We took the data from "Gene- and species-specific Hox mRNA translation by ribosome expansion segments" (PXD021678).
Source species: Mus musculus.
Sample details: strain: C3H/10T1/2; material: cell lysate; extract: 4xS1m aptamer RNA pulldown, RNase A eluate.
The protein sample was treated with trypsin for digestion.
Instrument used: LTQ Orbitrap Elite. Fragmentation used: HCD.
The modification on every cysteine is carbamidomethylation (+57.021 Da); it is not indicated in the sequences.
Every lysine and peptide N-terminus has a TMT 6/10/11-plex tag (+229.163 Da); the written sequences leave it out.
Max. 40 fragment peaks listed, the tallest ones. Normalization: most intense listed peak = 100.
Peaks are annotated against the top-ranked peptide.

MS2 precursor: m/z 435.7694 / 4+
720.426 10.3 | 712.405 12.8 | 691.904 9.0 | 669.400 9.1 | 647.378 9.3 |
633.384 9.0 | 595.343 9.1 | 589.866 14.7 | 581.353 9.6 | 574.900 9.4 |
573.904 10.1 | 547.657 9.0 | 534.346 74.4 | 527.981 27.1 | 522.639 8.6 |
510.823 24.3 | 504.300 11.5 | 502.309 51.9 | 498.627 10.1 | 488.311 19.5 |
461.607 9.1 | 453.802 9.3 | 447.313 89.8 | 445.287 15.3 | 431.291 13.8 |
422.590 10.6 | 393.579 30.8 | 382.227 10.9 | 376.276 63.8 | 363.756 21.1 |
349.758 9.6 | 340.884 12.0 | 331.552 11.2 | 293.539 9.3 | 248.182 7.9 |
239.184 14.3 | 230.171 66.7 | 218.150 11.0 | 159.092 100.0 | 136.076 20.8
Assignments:
mz,ion
136.076,immonium Y
159.092,immonium W
230.171,whole tag
340.884,b(4)³⁺
363.756,b(2)-NH3²⁺
376.276,y(1)
445.287,b(3)-NH3²⁺
447.313,y(2)
453.802,b(3)²⁺
502.309,b(4)-NH3²⁺
510.823,b(4)²⁺
534.346,y(3)
595.343,b(5)-NH3²⁺
647.378,b(6)²⁺
720.426,y(4)
Peptide matches:
#1 RKYNWSAK | confident, 99%
Error: +1.9 ppm; Matched intensity: 65%; Bonds covered: 5 of 7; Protein: Large ribosomal subunit protein eL37 (Rpl37, Q9D823); Position in protein: 45-52; Species: Mus musculus; Measured neutral mass: 1739.048 Da; Order not fixed by the main ion series: R1-Y3